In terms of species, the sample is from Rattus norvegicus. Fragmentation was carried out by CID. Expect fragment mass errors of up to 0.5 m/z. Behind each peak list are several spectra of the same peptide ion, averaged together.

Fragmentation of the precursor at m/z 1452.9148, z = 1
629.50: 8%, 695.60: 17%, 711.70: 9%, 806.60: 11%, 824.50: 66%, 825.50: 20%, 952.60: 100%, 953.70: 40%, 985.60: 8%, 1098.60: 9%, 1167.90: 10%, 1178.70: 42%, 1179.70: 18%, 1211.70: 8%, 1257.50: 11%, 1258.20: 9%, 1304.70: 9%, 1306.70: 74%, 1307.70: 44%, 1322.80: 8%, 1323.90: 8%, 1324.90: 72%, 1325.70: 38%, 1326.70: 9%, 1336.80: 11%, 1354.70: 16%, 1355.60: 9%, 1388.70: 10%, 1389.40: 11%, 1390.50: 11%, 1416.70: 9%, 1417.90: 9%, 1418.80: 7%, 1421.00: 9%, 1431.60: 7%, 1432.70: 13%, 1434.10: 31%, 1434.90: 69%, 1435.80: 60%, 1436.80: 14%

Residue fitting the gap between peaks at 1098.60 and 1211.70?
The spacing of 113.10 matches leucine or isoleucine (L/I), whose residue mass is 113.08.

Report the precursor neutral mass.
1451.908 Da, from (m/z − 1.00728) × 1.

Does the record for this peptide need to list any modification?
Negative.

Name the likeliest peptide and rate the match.
KLILGGLEKPEKK
How sure: 0.99

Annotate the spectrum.
952.60,b9
1306.70,b12
1324.90,y12
1434.90,p-H2O
824.50,b8
1307.70,b12 iso1
1178.70,b11
953.70,b9 iso1
825.50,b8 iso1
1179.70,b11 iso1
695.60,b7
806.60,b8-H2O
1098.60,y10
629.50,y5
985.60,y9
1211.70,y11

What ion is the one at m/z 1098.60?
Peak m/z 1098.60 -> y10: the last 10 residues (LGGLEKPEKK), charge 1+.

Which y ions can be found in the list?
y5, y9, y10, y11 and y12.

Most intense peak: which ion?
Assignment for m/z 952.60: b9, i.e. the first 9 residues (KLILGGLEK), charge 1+.